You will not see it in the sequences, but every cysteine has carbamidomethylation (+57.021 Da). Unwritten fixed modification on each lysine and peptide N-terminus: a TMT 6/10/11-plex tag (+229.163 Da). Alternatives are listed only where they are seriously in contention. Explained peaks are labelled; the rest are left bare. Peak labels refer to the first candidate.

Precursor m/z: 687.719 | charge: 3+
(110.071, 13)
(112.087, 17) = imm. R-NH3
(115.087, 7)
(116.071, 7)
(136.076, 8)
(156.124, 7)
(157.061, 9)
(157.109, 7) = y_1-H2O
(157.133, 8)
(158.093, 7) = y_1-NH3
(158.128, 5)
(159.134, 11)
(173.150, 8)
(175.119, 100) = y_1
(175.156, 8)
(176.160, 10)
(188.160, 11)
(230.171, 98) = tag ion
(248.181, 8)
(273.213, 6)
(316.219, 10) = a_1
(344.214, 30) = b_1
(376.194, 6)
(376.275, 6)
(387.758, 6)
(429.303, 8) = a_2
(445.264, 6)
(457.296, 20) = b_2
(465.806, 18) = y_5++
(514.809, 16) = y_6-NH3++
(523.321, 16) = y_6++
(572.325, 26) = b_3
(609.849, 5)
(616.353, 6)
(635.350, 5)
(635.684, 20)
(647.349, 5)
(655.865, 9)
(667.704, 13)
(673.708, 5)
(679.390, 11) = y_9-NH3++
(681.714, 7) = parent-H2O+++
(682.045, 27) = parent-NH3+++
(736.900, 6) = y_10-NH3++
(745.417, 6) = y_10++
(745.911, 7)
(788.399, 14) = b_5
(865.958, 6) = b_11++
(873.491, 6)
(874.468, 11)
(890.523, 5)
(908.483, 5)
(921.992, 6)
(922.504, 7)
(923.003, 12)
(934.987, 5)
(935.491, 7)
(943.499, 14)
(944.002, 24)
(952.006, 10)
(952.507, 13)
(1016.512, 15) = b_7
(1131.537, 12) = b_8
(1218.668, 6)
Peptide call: NLDDTIDDEKLRR
Confidence: high, 99%
Monoisotopic mass: 2060.1268 Da
Intensity explained: 57%
Bonds covered: 8 of 12
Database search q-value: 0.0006

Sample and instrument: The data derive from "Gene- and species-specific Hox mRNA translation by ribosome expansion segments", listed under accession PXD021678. The sample comes from Mus musculus. Sample details: strain: C3H/10T1/2; material: cell lysate; extract: 4xS1m aptamer RNA pulldown, RNase A eluate. Protease used: trypsin. Instrument and fragmentation method: LTQ Orbitrap Elite, HCD.